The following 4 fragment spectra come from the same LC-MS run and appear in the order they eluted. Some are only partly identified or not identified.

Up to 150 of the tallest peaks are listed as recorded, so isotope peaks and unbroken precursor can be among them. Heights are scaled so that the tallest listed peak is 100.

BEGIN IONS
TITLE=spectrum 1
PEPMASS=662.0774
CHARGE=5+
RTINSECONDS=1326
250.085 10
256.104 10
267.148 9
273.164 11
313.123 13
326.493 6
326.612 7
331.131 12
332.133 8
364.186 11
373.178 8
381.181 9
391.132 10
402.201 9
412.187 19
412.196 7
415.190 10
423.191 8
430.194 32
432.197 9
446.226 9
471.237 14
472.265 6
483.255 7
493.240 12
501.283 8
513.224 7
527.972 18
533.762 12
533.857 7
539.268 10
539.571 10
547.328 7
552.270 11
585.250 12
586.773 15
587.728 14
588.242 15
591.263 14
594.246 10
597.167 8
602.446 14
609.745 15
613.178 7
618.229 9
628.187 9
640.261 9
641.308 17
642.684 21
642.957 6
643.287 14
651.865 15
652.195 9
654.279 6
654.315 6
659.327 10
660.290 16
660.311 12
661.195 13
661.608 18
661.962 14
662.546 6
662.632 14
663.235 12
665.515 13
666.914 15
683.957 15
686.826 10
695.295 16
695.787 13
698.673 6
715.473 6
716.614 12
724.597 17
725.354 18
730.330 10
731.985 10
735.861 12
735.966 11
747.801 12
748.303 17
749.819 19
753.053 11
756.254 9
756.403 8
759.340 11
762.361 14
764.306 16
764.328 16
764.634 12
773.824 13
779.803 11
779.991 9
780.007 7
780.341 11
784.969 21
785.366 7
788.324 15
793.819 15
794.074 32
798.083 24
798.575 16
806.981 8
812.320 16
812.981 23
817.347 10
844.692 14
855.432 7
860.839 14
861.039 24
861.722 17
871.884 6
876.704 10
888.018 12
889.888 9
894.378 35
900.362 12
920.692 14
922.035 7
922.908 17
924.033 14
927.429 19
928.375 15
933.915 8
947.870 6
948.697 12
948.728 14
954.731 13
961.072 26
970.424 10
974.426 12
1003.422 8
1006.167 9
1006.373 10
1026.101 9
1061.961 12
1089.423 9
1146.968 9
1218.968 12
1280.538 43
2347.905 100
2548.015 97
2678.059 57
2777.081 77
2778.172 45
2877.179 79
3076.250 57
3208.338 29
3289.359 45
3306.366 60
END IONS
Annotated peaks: 860.839: y12^2, 947.870: y14^2 +SS, 764.306: y18^3, 2347.905: y19 +G, 812.320: y20^3 +S, 2548.015: y21 +L, 2877.179: y24 +VTE, 430.194: b5, 412.196: y6-H2O^2, 533.762: y8-H2O^2, 3076.250: y26-NH3, 412.187: b5-H2O, 402.201: a5, 3306.366: precursor, 764.634: y18^3 13C
Proposed peptide: VGGSEVTELSGSGHDSSYY[Phospho]DDRSDHERER
Certainty: 25%
Runners-up: VGGSEVTELSGSGHDSSY[Phospho]YDDRSDHERER (confidence 20%); VGGSEVTELSGSGHDSSYYDDRS[Phospho]DHERER (confidence 10%); none of these (confidence 45%)
The fragments leave the site open.

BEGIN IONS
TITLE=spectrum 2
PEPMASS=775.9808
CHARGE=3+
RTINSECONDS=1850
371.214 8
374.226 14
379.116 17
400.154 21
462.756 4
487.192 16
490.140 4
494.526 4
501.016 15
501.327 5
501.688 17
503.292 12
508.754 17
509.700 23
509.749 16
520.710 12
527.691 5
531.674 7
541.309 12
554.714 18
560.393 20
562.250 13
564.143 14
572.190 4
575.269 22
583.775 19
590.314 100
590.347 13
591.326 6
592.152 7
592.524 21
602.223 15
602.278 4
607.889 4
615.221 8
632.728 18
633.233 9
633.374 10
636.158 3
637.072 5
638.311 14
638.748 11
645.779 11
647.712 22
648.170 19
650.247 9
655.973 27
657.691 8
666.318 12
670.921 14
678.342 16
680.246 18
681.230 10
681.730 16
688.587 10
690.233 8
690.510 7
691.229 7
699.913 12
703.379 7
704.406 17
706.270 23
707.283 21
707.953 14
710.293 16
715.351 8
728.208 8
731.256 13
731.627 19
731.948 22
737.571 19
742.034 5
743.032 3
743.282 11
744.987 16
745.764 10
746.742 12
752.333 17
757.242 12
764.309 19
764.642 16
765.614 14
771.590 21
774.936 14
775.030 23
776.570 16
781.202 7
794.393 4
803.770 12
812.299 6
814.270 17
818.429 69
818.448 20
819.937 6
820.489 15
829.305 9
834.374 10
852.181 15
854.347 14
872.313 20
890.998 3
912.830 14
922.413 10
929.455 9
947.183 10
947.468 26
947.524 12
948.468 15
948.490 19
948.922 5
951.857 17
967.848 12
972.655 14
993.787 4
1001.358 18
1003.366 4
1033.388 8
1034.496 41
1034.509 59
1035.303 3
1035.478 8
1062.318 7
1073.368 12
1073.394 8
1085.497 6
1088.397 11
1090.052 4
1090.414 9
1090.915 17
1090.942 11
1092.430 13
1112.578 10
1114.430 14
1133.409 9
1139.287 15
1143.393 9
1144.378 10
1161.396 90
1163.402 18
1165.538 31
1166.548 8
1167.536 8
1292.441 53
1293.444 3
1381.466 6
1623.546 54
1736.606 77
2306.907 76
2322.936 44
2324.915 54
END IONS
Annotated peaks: 503.292: y4, 590.314: y5 +S, 818.429: y7 +DL, 947.468: y8 +E, 1034.496: y9 +S, 1165.538: y10 +M, 743.282: b5, 872.313: b6 +E, 1001.358: b7 +E, 1161.396: b8 +C[Carbamidomethyl], 1292.441: b9 +M, 690.233: b10^2 +S, 1623.546: b12 +ED, 1736.606: b13 +L, 1090.414: b17^2, 929.455: y8-H2O, 508.754: y9-H2O^2, 1143.393: b8-H2O, 1144.378: b8-NH3, 572.190: b8-H2O^2, 681.230: b10-H2O^2, 681.730: b10-NH3^2, 745.764: b11-H2O^2, 803.770: b12-NH3^2, 967.848: b15-H2O^2, 948.468: y8 13C, 1090.915: b17^2 13C, 1166.548: y10 13C, 1293.444: b9 13C
Proposed peptide: VDREY[Phospho]EEC[Carbamidomethyl]MSEDLSENIK
Certainty: 99%
Runners-up: none in contention
Modifications: phosphorylation on Y5 and carbamidomethylation on C8 | Mass error: +1.2 ppm | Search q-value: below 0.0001

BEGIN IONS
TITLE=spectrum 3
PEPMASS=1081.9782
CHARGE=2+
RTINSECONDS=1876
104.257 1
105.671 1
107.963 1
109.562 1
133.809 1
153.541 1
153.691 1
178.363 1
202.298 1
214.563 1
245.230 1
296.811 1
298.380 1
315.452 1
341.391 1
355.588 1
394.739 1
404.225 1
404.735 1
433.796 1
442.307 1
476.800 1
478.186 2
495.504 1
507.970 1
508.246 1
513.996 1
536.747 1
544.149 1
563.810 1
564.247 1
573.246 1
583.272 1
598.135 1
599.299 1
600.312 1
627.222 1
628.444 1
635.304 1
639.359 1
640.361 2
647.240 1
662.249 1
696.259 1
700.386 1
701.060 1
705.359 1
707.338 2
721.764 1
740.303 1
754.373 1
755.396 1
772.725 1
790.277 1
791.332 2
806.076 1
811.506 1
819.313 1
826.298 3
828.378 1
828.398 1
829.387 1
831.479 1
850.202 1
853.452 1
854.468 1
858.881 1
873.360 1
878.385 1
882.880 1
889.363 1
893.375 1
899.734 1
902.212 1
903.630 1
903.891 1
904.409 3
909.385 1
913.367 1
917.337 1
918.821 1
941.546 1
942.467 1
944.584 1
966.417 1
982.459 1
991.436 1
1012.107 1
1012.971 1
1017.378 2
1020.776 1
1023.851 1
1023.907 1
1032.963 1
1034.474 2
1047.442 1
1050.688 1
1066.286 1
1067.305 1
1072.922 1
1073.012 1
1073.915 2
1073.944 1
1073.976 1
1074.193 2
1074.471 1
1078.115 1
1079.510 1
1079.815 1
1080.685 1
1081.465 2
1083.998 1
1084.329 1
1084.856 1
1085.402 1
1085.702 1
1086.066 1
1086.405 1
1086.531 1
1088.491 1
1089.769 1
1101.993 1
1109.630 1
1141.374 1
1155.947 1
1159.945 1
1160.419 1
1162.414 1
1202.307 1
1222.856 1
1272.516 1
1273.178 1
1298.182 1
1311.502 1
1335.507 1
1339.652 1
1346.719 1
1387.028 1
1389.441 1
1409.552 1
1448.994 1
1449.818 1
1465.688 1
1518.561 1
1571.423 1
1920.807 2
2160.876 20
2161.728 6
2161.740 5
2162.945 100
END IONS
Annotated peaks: 639.359: y5, 754.373: y6 +D, 853.452: y7 +V, 1920.807: y15, 583.272: b5, 826.298: b6 +Y[Phospho], 1409.552: b11, 2162.945: precursor
Proposed peptide: IEDPQY[Phospho]GTYYVDHLNQK
Certainty: 40%
Runners-up: IEDPQYGTY[Phospho]YVDHLNQK (confidence 30%); IEDPQYGTYY[Phospho]VDHLNQK (confidence 20%)
The fragments leave the site open.

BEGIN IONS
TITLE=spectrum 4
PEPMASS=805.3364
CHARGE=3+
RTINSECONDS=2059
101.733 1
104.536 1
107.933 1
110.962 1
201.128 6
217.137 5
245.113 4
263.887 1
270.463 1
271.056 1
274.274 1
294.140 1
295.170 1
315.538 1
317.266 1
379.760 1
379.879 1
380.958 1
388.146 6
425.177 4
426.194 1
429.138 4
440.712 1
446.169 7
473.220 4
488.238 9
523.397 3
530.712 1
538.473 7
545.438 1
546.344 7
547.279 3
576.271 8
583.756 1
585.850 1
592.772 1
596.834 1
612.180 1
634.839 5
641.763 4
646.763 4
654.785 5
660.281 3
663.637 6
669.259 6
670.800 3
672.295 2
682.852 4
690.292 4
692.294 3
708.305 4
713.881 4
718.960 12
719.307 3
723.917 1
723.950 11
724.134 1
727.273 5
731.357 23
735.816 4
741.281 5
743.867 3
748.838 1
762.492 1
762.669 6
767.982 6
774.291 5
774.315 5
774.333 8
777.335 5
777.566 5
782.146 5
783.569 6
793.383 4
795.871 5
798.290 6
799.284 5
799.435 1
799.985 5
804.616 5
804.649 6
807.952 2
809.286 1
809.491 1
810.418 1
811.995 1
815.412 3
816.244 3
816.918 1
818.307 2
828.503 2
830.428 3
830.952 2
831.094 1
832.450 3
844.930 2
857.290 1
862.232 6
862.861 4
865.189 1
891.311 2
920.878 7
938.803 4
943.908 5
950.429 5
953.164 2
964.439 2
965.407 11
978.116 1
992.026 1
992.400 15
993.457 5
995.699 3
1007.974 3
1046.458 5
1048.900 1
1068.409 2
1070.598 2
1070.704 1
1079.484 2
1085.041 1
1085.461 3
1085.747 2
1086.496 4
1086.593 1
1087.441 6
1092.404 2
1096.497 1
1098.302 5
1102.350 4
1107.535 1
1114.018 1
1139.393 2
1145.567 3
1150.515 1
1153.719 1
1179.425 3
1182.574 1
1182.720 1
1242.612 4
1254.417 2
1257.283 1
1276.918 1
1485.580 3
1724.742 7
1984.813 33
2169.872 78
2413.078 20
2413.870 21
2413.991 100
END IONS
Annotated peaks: 425.177: y3 +T[Phospho]PK, 950.429: y8, 1079.484: y9 +E, 1150.515: y10 +A, 1724.742: y14, 862.861: y14^2, 992.400: y17^2 +GSD, 2169.872: y18 +W, 488.238: b4, 690.292: b6 +SD, 708.305: y6-NH3, 672.295: b6-H2O, 1085.461: b19-H3PO4^2, 217.137: a2, 2413.991: precursor, 446.169: int(WGSD)
Proposed peptide: MLWGSDPY[Phospho]PHAEPQQATT[Phospho]PK
Certainty: 85%
Runners-up: none of these (confidence 15%)
Modifications: phosphorylation on Y8 and phosphorylation on T18 | Mass error: +0.9 ppm | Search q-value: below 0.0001

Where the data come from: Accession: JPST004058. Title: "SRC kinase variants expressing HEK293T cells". The sample was obtained from Homo sapiens. Conditions of this sample: strain: HEK293T; material: cell lysate; extract: TiO2 phosphopeptide enrichment. Peptides were generated by digestion with trypsin.